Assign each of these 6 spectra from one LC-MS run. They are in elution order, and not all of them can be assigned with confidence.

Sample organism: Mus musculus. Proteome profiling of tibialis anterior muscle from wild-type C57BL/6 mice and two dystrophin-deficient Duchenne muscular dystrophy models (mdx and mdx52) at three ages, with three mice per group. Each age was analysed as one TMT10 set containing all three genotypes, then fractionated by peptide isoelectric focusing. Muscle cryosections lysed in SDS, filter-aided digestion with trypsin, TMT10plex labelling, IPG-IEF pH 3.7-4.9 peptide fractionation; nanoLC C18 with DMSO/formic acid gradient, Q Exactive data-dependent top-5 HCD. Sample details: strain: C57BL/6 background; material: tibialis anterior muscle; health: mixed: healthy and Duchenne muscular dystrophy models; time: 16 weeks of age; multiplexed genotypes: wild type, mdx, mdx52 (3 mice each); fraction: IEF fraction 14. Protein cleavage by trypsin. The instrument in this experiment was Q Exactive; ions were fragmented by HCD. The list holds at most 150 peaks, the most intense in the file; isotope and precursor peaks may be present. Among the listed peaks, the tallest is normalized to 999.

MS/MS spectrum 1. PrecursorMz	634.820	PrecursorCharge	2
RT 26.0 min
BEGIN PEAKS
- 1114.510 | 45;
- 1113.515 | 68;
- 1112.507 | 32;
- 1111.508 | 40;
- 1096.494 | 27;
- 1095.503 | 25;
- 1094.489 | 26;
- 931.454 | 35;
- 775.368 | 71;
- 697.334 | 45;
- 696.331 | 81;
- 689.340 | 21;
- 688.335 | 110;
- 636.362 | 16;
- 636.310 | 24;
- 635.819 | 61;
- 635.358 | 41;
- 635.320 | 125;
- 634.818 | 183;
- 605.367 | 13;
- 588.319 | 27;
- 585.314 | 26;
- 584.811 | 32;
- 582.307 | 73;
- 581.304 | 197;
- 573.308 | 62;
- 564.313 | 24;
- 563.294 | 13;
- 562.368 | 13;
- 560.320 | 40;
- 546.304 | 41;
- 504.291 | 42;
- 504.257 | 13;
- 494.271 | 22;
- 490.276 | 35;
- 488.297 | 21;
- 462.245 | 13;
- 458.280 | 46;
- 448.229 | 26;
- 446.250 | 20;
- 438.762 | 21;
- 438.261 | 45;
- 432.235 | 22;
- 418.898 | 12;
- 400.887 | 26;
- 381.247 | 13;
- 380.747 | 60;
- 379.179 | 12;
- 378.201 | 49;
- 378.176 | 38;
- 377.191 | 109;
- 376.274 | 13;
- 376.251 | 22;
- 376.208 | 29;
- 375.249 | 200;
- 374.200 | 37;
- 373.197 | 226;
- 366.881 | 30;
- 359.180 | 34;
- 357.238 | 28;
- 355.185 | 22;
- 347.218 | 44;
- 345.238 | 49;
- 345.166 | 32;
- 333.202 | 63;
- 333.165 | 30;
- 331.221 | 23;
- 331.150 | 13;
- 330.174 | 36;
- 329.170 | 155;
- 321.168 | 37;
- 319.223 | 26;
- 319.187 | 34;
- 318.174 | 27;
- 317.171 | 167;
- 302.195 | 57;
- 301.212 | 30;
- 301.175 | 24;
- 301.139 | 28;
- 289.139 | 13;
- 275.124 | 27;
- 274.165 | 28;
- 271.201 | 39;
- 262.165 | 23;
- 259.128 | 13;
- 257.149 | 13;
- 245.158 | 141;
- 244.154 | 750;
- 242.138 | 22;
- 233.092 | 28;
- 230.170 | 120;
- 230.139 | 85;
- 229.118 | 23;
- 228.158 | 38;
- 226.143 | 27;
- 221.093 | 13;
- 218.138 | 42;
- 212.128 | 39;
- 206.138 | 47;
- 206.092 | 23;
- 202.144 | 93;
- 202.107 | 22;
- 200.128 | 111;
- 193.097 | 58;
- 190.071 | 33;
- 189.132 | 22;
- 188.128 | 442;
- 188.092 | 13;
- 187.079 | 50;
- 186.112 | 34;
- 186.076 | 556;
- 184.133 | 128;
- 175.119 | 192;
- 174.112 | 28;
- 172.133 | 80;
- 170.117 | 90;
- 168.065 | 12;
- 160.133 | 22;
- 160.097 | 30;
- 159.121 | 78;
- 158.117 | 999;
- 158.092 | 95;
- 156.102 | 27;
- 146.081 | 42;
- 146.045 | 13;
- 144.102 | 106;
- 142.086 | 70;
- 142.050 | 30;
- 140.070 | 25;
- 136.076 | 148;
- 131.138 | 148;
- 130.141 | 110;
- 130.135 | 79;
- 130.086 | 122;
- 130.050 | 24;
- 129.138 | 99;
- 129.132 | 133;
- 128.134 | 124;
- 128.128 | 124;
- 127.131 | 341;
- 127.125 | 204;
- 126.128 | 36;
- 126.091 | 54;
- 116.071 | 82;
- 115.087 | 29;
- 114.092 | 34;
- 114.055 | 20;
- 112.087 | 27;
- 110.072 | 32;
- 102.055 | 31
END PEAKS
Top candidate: (tmt)-K(succ)DDSVGYR (40%); else none of these (60%)
Fragment matches:
175.12 y1
494.27 y4
581.30 y5
696.33 y6
458.28 b1
573.31 b2
688.34 b3
775.37 b4
931.45 b6
158.09 y1-NH3
377.19 y3-H2O
378.18 y3-NH3
563.29 y5-H2O
634.82 p++
112.09 imm. R-NH3
136.08 imm. Y
230.17 whole tag
126.13 reporter ion
127.13 reporter ion
127.13 reporter ion
128.13 reporter ion
128.13 reporter ion
129.13 reporter ion
129.14 reporter ion
130.14 reporter ion
130.14 reporter ion
131.14 reporter ion
379.18 y3-NH3 iso1
582.31 y5 iso1
635.32 p++ iso1
635.82 p++ iso2
689.34 b3 iso1
697.33 y6 iso1

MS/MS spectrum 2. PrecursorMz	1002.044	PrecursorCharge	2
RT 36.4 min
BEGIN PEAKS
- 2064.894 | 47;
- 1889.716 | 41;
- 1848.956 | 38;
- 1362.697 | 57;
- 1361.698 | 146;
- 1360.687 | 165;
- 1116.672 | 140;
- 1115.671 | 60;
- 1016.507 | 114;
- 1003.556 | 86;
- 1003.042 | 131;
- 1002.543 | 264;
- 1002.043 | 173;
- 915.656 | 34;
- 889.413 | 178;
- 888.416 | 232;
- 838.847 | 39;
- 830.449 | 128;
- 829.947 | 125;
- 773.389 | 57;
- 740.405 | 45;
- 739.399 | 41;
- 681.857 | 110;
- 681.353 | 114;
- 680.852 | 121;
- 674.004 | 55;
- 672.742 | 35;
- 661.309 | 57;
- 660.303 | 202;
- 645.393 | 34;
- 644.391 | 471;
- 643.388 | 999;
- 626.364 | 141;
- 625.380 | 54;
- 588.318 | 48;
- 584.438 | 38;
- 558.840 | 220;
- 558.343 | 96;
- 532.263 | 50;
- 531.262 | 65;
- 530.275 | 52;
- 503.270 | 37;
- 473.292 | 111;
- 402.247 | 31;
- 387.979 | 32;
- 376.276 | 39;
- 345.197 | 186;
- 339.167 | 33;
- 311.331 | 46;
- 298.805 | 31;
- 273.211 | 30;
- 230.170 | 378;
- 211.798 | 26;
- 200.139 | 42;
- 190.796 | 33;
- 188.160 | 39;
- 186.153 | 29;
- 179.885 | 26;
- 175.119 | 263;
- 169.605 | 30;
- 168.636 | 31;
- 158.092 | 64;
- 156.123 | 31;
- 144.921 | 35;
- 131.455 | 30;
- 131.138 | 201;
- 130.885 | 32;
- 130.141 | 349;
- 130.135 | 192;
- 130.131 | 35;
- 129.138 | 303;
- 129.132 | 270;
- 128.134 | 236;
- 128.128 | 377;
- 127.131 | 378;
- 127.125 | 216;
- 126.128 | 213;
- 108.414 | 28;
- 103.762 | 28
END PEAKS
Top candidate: (tmt)-DGEEIDK(tmt)N(deam)QINIR (99%)
Formula: C79[13C]8H145N21[15N]2O30
Calculated mass: 2002.0737 Da
Backbone bonds with an ion: 8 of 12
From protein: Myosin-binding protein C, slow-type (Mybpc1, A0A571BEN1)
Location: 845-857
Fragment matches:
175.12 y1
402.25 y3
643.39 y5
1115.67 y7
558.34 y7++
829.95 y12++
345.20 b1
531.26 b3
660.30 b4
773.39 b5
888.42 b6
1360.69 b8
680.85 b8++
158.09 y1-NH3
626.36 y5-NH3
503.27 a3
1002.04 p++
473.29 internal DK(tmt)
588.32 internal DK(tmt)N(deam)
230.17 whole tag
126.13 reporter ion
127.13 reporter ion
127.13 reporter ion
128.13 reporter ion
128.13 reporter ion
129.13 reporter ion
129.14 reporter ion
130.13 reporter ion
130.14 reporter ion
130.14 reporter ion
131.14 reporter ion
644.39 y5 iso1
645.39 y5 iso2
661.31 b4 iso1
681.35 b8++ iso1
681.86 b8++ iso2
830.45 y12++ iso1
889.41 b6 iso1
1002.54 p++ iso1
1003.04 p++ iso2
1361.70 b8 iso1
1362.70 b8 iso2

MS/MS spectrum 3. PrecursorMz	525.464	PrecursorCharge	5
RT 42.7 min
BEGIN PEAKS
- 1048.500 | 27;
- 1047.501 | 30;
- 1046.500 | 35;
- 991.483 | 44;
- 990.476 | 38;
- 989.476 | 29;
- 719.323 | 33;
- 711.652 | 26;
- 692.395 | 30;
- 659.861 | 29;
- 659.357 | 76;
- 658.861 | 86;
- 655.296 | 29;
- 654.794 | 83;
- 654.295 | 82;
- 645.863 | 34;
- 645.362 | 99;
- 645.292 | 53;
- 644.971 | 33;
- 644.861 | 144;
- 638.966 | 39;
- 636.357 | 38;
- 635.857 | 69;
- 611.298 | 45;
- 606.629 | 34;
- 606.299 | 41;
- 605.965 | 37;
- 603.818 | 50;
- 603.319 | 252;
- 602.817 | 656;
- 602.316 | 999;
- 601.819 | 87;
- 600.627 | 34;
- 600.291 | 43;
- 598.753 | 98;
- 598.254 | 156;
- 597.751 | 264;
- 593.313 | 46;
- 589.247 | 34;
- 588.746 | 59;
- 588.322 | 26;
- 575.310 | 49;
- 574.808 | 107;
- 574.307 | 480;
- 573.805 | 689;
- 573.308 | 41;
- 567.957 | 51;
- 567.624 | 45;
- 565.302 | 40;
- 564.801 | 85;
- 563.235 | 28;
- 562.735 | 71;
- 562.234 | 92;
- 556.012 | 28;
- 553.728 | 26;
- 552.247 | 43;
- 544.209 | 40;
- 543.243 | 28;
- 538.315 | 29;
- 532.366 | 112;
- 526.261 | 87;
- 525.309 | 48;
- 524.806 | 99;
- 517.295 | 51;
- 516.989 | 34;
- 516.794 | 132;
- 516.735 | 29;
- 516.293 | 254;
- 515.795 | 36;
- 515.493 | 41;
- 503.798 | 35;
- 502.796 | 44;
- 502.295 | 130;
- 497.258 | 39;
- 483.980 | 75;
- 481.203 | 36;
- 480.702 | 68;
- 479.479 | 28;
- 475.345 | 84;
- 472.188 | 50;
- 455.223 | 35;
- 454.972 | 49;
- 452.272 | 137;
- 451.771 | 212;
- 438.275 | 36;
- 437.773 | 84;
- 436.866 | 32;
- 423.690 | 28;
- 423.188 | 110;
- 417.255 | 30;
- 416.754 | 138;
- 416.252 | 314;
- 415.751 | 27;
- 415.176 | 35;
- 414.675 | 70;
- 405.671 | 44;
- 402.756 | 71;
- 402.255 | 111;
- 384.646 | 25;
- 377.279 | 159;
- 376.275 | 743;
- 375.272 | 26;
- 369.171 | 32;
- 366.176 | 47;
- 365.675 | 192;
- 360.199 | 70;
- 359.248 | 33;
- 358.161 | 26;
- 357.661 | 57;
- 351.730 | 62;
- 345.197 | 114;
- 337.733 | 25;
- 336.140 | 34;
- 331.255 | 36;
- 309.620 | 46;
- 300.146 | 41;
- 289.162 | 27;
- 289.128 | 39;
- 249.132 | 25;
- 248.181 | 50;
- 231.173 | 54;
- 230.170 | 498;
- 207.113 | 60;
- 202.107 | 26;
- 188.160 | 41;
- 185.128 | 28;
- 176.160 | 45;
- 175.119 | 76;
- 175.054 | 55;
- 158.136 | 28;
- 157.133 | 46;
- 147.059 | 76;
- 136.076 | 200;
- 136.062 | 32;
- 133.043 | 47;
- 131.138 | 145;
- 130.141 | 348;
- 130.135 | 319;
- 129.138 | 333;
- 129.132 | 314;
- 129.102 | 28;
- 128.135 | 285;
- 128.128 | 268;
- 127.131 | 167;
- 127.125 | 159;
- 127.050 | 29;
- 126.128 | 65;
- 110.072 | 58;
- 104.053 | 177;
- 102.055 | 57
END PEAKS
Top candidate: (tmt)-DK(tmt)EAEDGIIAYDDC(cam)GVK(tmt), carrying a calcium ion in place of two protons (+37.947 Da) at an undetermined site (90%)
From protein: Cold shock domain-containing protein E1 (Csde1, Q91W50)
Location: 451-467
Fragment matches:
376.28 y1
475.35 y2
532.37 y3
692.40 y4
423.19 y5++
480.70 y6++
562.23 y7++
597.75 y8++
654.30 y9++
345.20 b1
351.73 b2++
416.25 b3++
451.77 b4++
516.29 b5++
573.81 b6++
602.32 b7++
658.86 b8++
359.25 y1-NH3
414.68 y5-NH3++
472.19 y6-NH3++
588.75 y8-H2O++
645.29 y9-H2O++
564.80 b6-H2O++
593.31 b7-H2O++
157.13 internal IA-CO
185.13 internal IA
102.06 imm. E
133.04 imm. C(cam)
136.08 imm. Y
230.17 whole tag
126.13 reporter ion
127.13 reporter ion
127.13 reporter ion
128.13 reporter ion
128.14 reporter ion
129.13 reporter ion
129.14 reporter ion
130.14 reporter ion
130.14 reporter ion
131.14 reporter ion
231.17 whole tag iso1
377.28 y1 iso1
415.18 y5-NH3++ iso1
416.75 b3++ iso1
417.26 b3++ iso2
423.69 y5++ iso1
452.27 b4++ iso1
481.20 y6++ iso1
516.79 b5++ iso1
517.30 b5++ iso2
562.74 y7++ iso1
563.24 y7++ iso2
565.30 b6-H2O++ iso1
574.31 b6++ iso1
574.81 b6++ iso2
575.31 b6++ iso3
589.25 y8-H2O++ iso1
598.25 y8++ iso1
598.75 y8++ iso2
602.82 b7++ iso1
603.32 b7++ iso2
603.82 b7++ iso3
654.79 y9++ iso1
655.30 y9++ iso2
659.36 b8++ iso1
659.86 b8++ iso2

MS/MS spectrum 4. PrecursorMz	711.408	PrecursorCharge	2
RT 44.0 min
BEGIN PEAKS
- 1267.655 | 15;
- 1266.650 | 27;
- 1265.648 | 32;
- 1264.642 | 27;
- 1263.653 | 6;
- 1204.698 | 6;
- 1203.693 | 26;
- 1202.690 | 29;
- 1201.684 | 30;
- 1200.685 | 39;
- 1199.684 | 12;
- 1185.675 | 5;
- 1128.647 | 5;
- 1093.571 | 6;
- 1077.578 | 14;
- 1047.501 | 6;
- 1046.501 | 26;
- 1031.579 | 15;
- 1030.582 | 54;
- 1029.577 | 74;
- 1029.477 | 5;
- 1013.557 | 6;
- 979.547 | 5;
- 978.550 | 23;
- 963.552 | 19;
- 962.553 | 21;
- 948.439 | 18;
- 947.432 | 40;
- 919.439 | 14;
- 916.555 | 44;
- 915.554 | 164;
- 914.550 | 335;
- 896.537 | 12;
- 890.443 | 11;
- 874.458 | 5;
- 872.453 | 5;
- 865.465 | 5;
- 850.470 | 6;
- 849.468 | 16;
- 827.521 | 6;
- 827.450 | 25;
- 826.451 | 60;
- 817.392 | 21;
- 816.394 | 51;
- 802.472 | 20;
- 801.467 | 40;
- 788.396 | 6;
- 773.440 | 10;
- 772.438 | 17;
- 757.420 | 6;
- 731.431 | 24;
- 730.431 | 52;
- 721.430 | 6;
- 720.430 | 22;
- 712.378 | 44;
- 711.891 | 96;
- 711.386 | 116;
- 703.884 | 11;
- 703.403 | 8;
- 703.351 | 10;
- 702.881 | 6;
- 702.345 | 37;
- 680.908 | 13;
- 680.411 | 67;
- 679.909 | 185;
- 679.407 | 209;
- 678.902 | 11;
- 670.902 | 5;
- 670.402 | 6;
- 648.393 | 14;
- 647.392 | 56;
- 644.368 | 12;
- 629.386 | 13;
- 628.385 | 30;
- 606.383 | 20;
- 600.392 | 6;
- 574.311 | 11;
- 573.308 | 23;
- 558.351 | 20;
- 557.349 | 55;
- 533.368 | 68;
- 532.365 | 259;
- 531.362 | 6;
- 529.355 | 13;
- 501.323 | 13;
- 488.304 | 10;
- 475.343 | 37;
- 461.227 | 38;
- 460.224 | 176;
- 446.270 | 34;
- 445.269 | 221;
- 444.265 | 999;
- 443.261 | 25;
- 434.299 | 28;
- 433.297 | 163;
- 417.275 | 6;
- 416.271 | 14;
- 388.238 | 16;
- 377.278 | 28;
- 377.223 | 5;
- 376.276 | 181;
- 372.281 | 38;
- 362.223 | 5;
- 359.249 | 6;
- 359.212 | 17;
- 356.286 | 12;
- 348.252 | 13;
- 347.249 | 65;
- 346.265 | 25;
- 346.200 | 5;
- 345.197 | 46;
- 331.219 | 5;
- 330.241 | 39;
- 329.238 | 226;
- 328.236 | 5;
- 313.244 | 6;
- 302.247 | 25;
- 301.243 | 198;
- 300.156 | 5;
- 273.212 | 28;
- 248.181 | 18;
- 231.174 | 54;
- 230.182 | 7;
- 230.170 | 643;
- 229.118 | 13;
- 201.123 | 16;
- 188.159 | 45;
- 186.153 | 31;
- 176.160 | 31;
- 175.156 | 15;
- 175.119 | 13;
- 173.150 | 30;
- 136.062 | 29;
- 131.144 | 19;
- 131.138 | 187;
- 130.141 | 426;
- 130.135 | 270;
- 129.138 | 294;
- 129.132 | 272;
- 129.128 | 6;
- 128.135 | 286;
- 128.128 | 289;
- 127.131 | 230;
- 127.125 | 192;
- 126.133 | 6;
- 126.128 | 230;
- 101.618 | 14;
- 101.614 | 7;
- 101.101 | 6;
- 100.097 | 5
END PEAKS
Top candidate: (tmt)-VN(deam)LAM(ox)DVGK(tmt) (99%)
Formula: C56[13C]8H110N12[15N]2O19S
Calculated mass: 1420.8001 Da
Backbone bonds with an ion: 8 of 8
From protein: Pyruvate kinase PKM (Pkm, P52480)
Location: 490-498
Fragment matches:
376.28 y1
433.30 y2
532.37 y3
647.39 y4
865.47 y6
978.55 y7
1093.57 y8
329.24 b1
444.27 b2
557.35 b3
628.39 b4
890.44 b6
359.25 y1-NH3
629.39 y4-H2O
730.43 y5-CH4SO
801.47 y6-CH4SO
914.55 y7-CH4SO
1029.58 y8-CH4SO
826.45 b6-CH4SO
301.24 a1
416.27 a2
529.36 a3
600.39 a4
679.41 p-CH4SO++
201.12 internal N(deam)L-CO
229.12 internal N(deam)L
300.16 internal N(deam)LA
230.17 whole tag
126.13 reporter ion
126.13 reporter ion
127.13 reporter ion
127.13 reporter ion
128.13 reporter ion
128.14 reporter ion
129.13 reporter ion
129.13 reporter ion
129.14 reporter ion
130.14 reporter ion
130.14 reporter ion
131.14 reporter ion
131.14 reporter ion
231.17 whole tag iso1
302.25 a1 iso1
330.24 b1 iso1
377.28 y1 iso1
417.28 a2 iso1
434.30 y2 iso1
445.27 b2 iso1
446.27 b2 iso2
533.37 y3 iso1
558.35 b3 iso1
648.39 y4 iso1
679.91 p-CH4SO++ iso1
680.41 p-CH4SO++ iso2
680.91 p-CH4SO++ iso3
731.43 y5-CH4SO iso1
802.47 y6-CH4SO iso1
827.45 b6-CH4SO iso1
915.55 y7-CH4SO iso1
916.56 y7-CH4SO iso2
979.55 y7 iso1
1030.58 y8-CH4SO iso1
1031.58 y8-CH4SO iso2

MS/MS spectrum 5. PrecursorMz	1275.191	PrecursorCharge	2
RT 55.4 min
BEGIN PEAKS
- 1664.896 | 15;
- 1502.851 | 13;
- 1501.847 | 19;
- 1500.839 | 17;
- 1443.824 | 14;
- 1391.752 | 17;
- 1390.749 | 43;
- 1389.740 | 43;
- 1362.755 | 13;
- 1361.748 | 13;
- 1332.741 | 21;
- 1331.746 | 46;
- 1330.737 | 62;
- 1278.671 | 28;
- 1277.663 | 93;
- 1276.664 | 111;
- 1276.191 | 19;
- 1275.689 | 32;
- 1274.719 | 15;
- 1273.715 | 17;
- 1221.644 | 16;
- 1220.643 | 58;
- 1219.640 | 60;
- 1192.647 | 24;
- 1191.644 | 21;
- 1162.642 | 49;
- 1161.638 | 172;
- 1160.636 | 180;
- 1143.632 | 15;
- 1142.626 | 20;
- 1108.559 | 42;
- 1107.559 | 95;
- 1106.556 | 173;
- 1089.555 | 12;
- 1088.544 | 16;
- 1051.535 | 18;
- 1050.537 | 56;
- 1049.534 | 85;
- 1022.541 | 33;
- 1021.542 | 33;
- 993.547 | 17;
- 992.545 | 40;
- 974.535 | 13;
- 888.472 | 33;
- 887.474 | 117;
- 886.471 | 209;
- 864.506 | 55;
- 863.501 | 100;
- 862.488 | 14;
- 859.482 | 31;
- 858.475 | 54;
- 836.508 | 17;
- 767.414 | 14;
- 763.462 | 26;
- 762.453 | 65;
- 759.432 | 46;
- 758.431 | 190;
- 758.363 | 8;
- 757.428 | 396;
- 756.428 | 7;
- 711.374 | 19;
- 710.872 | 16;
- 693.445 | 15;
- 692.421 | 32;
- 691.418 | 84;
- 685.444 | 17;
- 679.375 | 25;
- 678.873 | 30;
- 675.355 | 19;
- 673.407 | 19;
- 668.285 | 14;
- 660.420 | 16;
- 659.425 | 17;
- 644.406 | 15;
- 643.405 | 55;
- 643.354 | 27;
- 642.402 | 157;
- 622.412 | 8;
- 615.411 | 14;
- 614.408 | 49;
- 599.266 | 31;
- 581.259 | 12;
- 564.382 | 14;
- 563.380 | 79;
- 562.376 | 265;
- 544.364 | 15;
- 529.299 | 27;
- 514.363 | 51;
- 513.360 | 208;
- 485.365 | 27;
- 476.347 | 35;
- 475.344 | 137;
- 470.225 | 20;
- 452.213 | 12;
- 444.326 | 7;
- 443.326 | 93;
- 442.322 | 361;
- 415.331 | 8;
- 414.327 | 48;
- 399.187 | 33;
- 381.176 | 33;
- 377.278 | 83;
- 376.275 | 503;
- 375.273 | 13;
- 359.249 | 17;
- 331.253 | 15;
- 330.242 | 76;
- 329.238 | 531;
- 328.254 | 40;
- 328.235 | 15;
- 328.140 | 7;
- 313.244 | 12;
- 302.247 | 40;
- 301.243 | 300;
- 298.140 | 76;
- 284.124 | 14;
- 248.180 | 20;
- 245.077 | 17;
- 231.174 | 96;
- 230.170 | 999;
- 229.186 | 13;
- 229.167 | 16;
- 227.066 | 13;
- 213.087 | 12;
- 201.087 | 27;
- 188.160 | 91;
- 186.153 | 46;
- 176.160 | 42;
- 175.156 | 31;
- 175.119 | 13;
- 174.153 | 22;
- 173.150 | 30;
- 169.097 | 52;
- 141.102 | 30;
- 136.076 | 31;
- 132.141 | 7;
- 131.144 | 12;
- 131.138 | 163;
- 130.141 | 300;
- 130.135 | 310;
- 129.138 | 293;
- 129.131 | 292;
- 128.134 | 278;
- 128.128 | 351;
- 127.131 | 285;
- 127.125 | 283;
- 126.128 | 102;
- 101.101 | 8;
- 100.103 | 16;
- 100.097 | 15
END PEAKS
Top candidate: (tmt)-VLAEN(deam)EYGIGLPAETAESVK(tmt) (99%)
Formula: C108[13C]8H187N23[15N]2O38
Calculated mass: 2548.3678 Da
Backbone bonds with an ion: 17 of 19
From protein: Titin (Ttn, A2ASS6)
Location: 23814-23833
Fragment matches:
376.28 y1
475.34 y2
562.38 y3
691.42 y4
762.45 y5
863.50 y6
992.55 y7
1160.64 y9
1330.74 y11
1443.82 y12
1500.84 y13
329.24 b1
442.32 b2
513.36 b3
642.40 b4
757.43 b5
886.47 b6
1049.53 b7
1106.56 b8
1219.64 b9
1389.74 b11
359.25 y1-NH3
544.36 y3-H2O
673.41 y4-H2O
974.54 y7-H2O
1142.63 y9-H2O
1088.54 b8-H2O
301.24 a1
414.33 a2
485.37 a3
614.41 a4
858.48 a6
1021.54 a7
1191.64 a9
1361.75 a11
141.10 internal PA-CO
169.10 internal PA
201.09 internal AE
227.07 internal EN(deam)-H2O
245.08 internal EN(deam)
298.14 internal PAE
399.19 internal PAET
470.23 internal PAETA
599.27 internal PAETAE
136.08 imm. Y
230.17 whole tag
126.13 reporter ion
127.13 reporter ion
127.13 reporter ion
128.13 reporter ion
128.13 reporter ion
129.13 reporter ion
129.14 reporter ion
130.14 reporter ion
130.14 reporter ion
131.14 reporter ion
131.14 reporter ion
132.14 reporter ion iso1
231.17 whole tag iso1
302.25 a1 iso1
330.24 b1 iso1
377.28 y1 iso1
415.33 a2 iso1
443.33 b2 iso1
444.33 b2 iso2
476.35 y2 iso1
514.36 b3 iso1
563.38 y3 iso1
564.38 y3 iso2
615.41 a4 iso1
643.41 b4 iso1
644.41 b4 iso2
692.42 y4 iso1
758.43 b5 iso1
759.43 b5 iso2
763.46 y5 iso1
859.48 a6 iso1
864.51 y6 iso1
887.47 b6 iso1
888.47 b6 iso2
993.55 y7 iso1
1022.54 a7 iso1
1050.54 b7 iso1
1051.54 b7 iso2
1089.56 b8-H2O iso1
1107.56 b8 iso1
1108.56 b8 iso2
1143.63 y9-H2O iso1
1161.64 y9 iso1
1162.64 y9 iso2
1192.65 a9 iso1
1220.64 b9 iso1
1221.64 b9 iso2
1331.75 y11 iso1
1332.74 y11 iso2
1362.76 a11 iso1
1390.75 b11 iso1
1391.75 b11 iso2
1501.85 y13 iso1
1502.85 y13 iso2

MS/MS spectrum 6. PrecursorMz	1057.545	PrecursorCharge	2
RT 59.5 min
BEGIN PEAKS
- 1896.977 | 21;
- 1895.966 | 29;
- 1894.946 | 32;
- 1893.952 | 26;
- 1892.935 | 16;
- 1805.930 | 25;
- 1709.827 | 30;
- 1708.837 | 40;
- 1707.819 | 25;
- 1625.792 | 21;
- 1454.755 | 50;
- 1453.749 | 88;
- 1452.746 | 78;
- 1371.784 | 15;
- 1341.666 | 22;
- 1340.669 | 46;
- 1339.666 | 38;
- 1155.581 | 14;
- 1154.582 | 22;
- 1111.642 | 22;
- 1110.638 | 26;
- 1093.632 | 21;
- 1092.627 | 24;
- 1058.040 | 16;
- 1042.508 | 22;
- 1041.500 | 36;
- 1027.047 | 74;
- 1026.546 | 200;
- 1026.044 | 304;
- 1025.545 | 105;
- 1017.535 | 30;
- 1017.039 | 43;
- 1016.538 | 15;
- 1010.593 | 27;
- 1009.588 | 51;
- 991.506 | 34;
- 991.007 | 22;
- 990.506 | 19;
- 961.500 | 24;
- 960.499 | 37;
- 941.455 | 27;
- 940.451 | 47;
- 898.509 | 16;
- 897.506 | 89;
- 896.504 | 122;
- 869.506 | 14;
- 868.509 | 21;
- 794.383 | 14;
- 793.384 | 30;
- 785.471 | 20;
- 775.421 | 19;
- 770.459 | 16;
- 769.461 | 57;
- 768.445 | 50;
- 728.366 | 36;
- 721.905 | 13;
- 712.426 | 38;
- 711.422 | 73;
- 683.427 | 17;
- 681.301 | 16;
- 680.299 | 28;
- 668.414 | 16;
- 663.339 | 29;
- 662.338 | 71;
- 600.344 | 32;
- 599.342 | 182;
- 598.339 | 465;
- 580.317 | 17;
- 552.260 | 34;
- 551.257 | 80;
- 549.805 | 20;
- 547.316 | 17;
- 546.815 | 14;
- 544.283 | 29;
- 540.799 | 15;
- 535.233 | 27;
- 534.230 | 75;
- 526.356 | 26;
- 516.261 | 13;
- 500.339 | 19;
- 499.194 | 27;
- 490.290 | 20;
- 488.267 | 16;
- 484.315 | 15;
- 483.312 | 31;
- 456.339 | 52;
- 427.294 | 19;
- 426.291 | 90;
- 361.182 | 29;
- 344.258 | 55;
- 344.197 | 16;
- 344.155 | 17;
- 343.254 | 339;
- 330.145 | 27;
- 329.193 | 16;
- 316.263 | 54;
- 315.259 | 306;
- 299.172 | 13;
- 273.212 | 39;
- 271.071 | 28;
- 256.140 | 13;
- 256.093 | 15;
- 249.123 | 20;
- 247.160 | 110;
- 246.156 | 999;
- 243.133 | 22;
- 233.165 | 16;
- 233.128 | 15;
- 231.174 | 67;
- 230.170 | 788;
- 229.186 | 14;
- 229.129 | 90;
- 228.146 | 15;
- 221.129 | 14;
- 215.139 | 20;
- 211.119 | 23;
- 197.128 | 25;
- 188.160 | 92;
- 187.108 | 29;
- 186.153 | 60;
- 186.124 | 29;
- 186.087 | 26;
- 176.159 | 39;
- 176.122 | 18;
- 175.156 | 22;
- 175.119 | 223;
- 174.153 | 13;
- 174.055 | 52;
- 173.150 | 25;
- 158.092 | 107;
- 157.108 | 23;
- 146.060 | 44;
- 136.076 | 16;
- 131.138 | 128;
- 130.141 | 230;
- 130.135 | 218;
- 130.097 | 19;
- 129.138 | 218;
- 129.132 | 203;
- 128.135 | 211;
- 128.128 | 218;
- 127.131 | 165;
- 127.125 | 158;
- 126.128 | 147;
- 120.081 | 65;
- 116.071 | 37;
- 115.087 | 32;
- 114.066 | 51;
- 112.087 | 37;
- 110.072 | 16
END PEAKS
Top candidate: (tmt)-LM(ox)GDLGQLTFLEW(kyn)DAR (90%)
Formula: C91[13C]4H149N22[15N]O29S
Calculated mass: 2113.0717 Da
Backbone bonds with an ion: 14 of 15
From protein: NADH dehydrogenase [ubiquinone] 1 alpha subcomplex subunit 9, mitochondrial (Ndufa9, Q9DC69)
Location: 96-111
Fragment matches:
175.12 y1
246.16 y2
361.18 y3
551.26 y4
680.30 y5
793.38 y6
940.45 y7
1041.50 y8
1154.58 y9
1339.67 y11
1452.75 y12
343.25 b1
490.29 b2
547.32 b3
662.34 b4
775.42 b5
960.50 b7
157.11 y1-H2O
158.09 y1-NH3
228.15 y2-H2O
229.13 y2-NH3
344.16 y3-NH3
534.23 y4-NH3
426.29 b2-CH4SO
483.31 b3-CH4SO
598.34 b4-CH4SO
711.42 b5-CH4SO
768.45 b6-CH4SO
896.50 b7-CH4SO
1009.59 b8-CH4SO
1110.64 b9-CH4SO
315.26 a1
1025.55 p-CH4SO++
186.09 internal GQ
197.13 internal LT-H2O
215.14 internal LT
221.13 internal TF-CO
243.13 internal LE
249.12 internal TF
299.17 internal LGQ
112.09 imm. R-NH3
120.08 imm. F
230.17 whole tag
126.13 reporter ion
127.13 reporter ion
127.13 reporter ion
128.13 reporter ion
128.14 reporter ion
129.13 reporter ion
129.14 reporter ion
130.14 reporter ion
130.14 reporter ion
131.14 reporter ion
176.12 y1 iso1
231.17 whole tag iso1
247.16 y2 iso1
316.26 a1 iso1
344.26 b1 iso1
427.29 b2-CH4SO iso1
484.32 b3-CH4SO iso1
535.23 y4-NH3 iso1
552.26 y4 iso1
599.34 b4-CH4SO iso1
600.34 b4-CH4SO iso2
663.34 b4 iso1
681.30 y5 iso1
712.43 b5-CH4SO iso1
794.38 y6 iso1
897.51 b7-CH4SO iso1
898.51 b7-CH4SO iso2
941.46 y7 iso1
961.50 b7 iso1
1010.59 b8-CH4SO iso1
1042.51 y8 iso1
1111.64 b9-CH4SO iso1
1155.58 y9 iso1
1340.67 y11 iso1
1341.67 y11 iso2
1453.75 y12 iso1
1454.76 y12 iso2